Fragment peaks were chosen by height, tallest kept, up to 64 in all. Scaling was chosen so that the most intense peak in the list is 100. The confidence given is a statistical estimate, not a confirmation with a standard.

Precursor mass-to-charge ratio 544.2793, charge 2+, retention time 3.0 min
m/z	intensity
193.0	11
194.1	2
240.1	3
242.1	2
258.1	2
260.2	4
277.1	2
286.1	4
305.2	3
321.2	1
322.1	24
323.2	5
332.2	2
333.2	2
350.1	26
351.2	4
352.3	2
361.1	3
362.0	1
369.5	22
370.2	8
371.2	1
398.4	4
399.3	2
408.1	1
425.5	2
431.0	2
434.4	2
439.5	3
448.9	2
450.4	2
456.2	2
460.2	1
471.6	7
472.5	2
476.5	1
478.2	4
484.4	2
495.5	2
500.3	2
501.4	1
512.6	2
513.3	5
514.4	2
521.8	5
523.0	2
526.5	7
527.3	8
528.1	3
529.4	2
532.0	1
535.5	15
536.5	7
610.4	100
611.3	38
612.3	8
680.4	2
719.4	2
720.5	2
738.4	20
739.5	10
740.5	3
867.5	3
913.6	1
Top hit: (+57.02)-YEKPGSPPR
Posterior probability: 80%
Precursor neutral mass: 1086.544 Da
What each peak is: 193.0 a1+, 322.1 a2+, 332.2 b2-H2O+, 350.1 b2+, 369.5 y7++, 434.4 y8++, 456.2 y4+, 478.2 b3+, 513.3 y5+, 514.4 y5+ 13C, 535.5 p-H2O++, 610.4 y6+, 611.3 y6+ 13C, 719.4 b6+, 738.4 y7+, 739.5 y7+ 13C, 867.5 y8+

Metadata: organism=Homo sapiens. Digestion protease: trypsin. Peptides were fragmented with CID and the spectra were recorded on LTQ Orbitrap Velos. MS2 resolution: low (0.5 m/z tolerance).